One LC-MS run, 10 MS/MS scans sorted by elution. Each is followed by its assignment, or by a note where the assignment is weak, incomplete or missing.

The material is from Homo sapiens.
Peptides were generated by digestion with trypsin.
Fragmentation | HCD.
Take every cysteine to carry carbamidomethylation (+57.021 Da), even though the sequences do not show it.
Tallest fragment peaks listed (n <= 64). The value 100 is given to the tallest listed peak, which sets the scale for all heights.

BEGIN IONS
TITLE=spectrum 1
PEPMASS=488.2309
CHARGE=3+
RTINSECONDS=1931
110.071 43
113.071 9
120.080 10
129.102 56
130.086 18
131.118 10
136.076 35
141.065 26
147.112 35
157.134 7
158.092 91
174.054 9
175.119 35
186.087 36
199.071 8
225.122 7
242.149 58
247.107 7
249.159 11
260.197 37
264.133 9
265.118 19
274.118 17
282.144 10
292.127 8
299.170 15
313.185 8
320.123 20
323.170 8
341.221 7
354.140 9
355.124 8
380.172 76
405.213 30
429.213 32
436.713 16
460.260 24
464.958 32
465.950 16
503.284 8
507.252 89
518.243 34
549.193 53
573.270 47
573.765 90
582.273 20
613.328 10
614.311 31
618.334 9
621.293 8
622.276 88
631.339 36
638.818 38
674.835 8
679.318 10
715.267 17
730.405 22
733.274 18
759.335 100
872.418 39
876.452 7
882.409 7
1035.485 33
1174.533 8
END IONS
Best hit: NALQYIHDGSSTR at M+1 (high)
Identified fragments: 175.119 is y1, 507.252 is y5, 622.276 is y6, 759.335 is y7, 380.172 is y7++, 872.418 is y8, 436.713 is y8++, 1035.485 is y9, 518.243 is y9++, 582.273 is y10++, 638.818 is y11++, 186.087 is b2, 299.170 is b3, 573.765 is y10-NH3++, 282.144 is b3-NH3, 573.270 is b5-NH3, 158.092 is a2, 242.149 is int. LQ, 264.133 is int. QY-CO, 292.127 is int. QY, 313.185 is int. ALQ, 405.213 is int. LQY, 110.071 is imm. H, 136.076 is imm. Y

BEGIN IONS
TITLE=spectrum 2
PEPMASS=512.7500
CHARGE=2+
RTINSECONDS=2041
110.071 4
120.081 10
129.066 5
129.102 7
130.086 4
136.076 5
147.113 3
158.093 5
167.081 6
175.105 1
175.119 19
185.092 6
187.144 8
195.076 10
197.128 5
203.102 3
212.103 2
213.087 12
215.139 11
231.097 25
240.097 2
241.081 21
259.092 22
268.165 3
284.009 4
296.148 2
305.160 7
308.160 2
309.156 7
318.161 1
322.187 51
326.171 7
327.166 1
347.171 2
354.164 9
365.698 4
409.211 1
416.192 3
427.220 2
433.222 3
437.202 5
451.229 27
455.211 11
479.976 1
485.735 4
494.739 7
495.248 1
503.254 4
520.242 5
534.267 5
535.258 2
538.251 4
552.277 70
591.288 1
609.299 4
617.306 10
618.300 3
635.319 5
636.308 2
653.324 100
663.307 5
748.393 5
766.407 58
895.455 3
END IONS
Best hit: Q[+0.9840]ELTTEFR (very high)
Identified fragments: 175.119 is y1, 322.187 is y2, 451.229 is y3, 552.277 is y4, 653.324 is y5, 327.166 is y5++, 766.407 is y6, 895.455 is y7, 259.092 is b2, 158.093 is y1-NH3, 305.160 is y2-NH3, 433.222 is y3-H2O, 534.267 is y4-H2O, 635.319 is y5-H2O, 318.161 is y5-H2O++, 748.393 is y6-H2O, 241.081 is b2-H2O, 354.164 is b3-H2O, 455.211 is b4-H2O, 231.097 is a2, 185.092 is int. TT-H2O, 187.144 is int. LT-CO, 197.128 is int. LT-H2O, 203.102 is int. TT, 215.139 is int. LT, 120.081 is imm. F

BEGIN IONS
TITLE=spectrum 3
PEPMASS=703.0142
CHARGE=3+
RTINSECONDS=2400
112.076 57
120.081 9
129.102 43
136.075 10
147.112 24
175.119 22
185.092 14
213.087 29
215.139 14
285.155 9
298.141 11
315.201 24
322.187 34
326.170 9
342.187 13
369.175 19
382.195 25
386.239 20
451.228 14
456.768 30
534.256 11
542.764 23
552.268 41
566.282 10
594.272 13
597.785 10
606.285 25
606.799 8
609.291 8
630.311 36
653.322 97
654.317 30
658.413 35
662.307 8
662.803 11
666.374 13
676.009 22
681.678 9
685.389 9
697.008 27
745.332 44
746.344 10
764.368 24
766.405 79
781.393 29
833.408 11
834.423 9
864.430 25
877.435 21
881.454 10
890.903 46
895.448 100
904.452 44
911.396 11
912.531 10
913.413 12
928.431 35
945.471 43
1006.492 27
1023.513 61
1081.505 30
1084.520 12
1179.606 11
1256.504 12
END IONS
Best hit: [+43.0058]-QGRPLN[+0.9840]DMKQELTTEFR (moderate); or [+43.0058]-Q[+0.9840]GRPLNDMKQELTTEFR (very low); or Q[+0.9840]GRPLNDMK[+43.0058]QELTTEFR (very low)
Identified fragments, taking the likeliest candidate: 175.119 is y1, 322.187 is y2, 451.228 is y3, 552.268 is y4, 653.322 is y5, 766.405 is y6, 895.448 is y7, 1023.513 is y8, 1084.520 is b9, 542.764 is b9++, 606.799 is b10++, 877.435 is y7-H2O, 1006.492 is y8-NH3, 534.256 is b9-NH3++, 597.785 is b10-H2O++, 662.307 is b11-H2O++, 662.803 is b11-NH3++, 697.008 is prec-H2O+++, 326.170 is int. PLN[+0.9840], 120.081 is imm. F

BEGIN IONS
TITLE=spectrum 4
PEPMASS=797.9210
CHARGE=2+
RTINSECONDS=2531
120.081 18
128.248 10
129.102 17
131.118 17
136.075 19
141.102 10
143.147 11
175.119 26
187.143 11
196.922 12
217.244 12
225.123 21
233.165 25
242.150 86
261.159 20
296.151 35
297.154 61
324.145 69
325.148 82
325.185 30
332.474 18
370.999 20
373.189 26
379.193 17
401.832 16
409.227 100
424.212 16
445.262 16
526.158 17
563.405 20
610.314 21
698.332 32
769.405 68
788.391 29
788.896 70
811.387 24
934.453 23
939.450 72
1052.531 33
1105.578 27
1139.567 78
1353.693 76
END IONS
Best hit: LQTLSIQQ[+0.9840]CLPHR (high)
Identified fragments: 175.119 is y1, 409.227 is y3, 811.387 is y6, 939.450 is y7, 1052.531 is y8, 1139.567 is y9, 1353.693 is y11, 242.150 is b2, 225.123 is b2-NH3, 325.185 is b3-H2O

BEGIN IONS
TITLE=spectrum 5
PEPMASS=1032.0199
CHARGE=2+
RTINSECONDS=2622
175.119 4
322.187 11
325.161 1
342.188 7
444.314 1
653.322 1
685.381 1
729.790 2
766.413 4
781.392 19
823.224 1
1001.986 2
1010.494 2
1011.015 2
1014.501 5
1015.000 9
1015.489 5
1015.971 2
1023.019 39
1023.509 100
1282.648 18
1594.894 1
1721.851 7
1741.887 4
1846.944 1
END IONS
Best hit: QGRPLNDMKQELTTEFR (high)
Identified fragments: 175.119 is y1, 322.187 is y2, 653.322 is y5, 766.413 is y6, 1023.509 is y8, 1282.648 is y10, 1721.851 is y14, 342.188 is b3, 781.392 is b7, 325.161 is b3-NH3, 1023.019 is prec-H2O++

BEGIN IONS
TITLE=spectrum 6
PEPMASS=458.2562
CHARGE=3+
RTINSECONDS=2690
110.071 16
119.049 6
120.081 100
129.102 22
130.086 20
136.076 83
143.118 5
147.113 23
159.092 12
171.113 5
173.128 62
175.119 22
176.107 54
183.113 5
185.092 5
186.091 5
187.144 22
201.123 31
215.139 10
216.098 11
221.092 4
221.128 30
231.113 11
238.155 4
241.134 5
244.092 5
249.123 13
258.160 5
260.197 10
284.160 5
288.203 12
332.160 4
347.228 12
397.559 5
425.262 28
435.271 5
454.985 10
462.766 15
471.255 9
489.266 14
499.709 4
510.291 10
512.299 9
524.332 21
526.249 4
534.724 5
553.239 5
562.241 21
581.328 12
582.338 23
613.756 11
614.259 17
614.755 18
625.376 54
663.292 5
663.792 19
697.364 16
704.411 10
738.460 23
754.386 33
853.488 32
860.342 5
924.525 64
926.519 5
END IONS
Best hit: FTTVADITVHIR (very high)
Identified fragments: 175.119 is y1, 288.203 is y2, 425.262 is y3, 524.332 is y4, 625.376 is y5, 738.460 is y6, 853.488 is y7, 924.525 is y8, 462.766 is y8++, 512.299 is y9++, 249.123 is b2, 231.113 is b2-H2O, 332.160 is b3-H2O, 221.128 is a2, 110.071 is imm. H, 120.081 is imm. F

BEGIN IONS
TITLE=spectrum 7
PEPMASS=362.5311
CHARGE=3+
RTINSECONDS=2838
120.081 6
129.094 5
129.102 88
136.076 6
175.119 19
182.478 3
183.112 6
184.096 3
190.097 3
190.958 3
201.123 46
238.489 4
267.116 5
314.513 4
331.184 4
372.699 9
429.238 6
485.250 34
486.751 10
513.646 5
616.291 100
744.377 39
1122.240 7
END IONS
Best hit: LQ[+0.9840]VKMYFR (very high)
Identified fragments: 175.119 is y1, 485.250 is y3, 616.291 is y4, 744.377 is y5, 372.699 is y5++, 486.751 is y7++, 120.081 is imm. F, 136.076 is imm. Y

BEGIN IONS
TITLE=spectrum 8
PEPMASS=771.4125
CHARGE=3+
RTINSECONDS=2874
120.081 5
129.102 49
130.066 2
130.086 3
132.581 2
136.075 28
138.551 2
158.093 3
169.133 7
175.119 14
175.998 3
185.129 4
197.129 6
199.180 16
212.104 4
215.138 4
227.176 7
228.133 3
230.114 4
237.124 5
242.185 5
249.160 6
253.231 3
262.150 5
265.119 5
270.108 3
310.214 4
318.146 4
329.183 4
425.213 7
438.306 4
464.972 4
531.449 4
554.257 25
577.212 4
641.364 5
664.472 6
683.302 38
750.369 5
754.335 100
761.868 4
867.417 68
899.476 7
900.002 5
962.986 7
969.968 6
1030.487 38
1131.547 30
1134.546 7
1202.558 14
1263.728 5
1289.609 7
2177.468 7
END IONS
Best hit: IIKPVLTQESATYIAEEYSR at M+1 (high)
Identified fragments: 175.119 is y1, 262.150 is y2, 425.213 is y3, 554.257 is y4, 683.302 is y5, 754.335 is y6, 867.417 is y7, 1030.487 is y8, 1131.547 is y9, 1202.558 is y10, 1289.609 is y11, 227.176 is b2, 664.472 is b6, 641.364 is b12++, 158.093 is y1-NH3, 969.968 is y17-H2O++, 169.133 is b3-H2O++, 1263.728 is b12-H2O, 199.180 is a2, 185.129 is int. IA, 197.129 is int. PV, 212.104 is int. TQ-H2O, 215.138 is int. LT, 230.114 is int. TQ, 237.124 is int. TY-CO, 242.185 is int. IK, 265.119 is int. TY, 310.214 is int. PVL, 438.306 is int. IKPV, 136.075 is imm. Y

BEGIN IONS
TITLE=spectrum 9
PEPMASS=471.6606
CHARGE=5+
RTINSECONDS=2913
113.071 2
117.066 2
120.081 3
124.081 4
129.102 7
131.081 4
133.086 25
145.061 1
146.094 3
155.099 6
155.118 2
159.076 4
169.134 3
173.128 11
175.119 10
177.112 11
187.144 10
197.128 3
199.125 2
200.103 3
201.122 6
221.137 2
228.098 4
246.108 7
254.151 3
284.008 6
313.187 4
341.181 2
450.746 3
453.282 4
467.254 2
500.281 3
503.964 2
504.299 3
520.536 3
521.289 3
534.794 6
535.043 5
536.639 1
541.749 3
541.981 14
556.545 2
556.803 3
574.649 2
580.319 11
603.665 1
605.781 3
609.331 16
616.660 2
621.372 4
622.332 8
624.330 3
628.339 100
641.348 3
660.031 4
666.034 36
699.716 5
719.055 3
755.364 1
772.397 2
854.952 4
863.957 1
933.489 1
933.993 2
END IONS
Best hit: LSGTLGSDNLRLQVKMYFRR (very high)
Identified fragments: 175.119 is y1, 641.348 is y4, 772.397 is y5, 450.746 is y6++, 500.281 is y7++, 503.964 is y11+++, 541.981 is y12+++, 580.319 is y13+++, 609.331 is y14+++, 628.339 is y15+++, 666.034 is y16+++, 699.716 is y17+++, 201.122 is b2, 755.364 is y5-NH3, 933.489 is y15-NH3++, 341.181 is b4-H2O, 173.128 is a2, 117.066 is int. SG-CO, 131.081 is int. GT-CO, 145.061 is int. SG, 159.076 is int. GT, 228.098 is int. SGT-H2O, 246.108 is int. SGT, 120.081 is imm. F, 504.299 is y11+++ iso1, 933.993 is y15-NH3++ iso1

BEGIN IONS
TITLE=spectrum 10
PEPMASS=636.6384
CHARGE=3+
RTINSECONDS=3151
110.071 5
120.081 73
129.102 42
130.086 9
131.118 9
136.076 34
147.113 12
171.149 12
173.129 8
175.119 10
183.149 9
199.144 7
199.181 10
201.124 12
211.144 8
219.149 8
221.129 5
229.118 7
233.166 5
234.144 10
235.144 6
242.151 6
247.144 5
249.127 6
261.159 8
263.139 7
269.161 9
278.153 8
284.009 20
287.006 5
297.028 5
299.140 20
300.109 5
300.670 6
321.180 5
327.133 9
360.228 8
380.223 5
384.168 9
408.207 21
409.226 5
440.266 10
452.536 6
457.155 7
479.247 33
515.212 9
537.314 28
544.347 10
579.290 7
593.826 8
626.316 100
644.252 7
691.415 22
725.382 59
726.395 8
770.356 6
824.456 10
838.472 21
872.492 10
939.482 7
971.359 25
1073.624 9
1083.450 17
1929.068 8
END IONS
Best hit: YYLQDGDLDVVFASSSK at M+1 (high)
Identified fragments: 147.113 is y1, 234.144 is y2, 321.180 is y3, 408.207 is y4, 479.247 is y5, 626.316 is y6, 725.382 is y7, 824.456 is y8, 939.482 is y9, 327.133 is b2, 1083.450 is b9, 129.102 is y1-H2O, 130.086 is y1-NH3, 299.140 is a2, 171.149 is int. VV-CO, 199.144 is int. VV, 201.124 is int. DL-CO, 219.149 is int. VF-CO, 229.118 is int. DL, 242.151 is int. LQ, 247.144 is int. VF, 120.081 is imm. F, 136.076 is imm. Y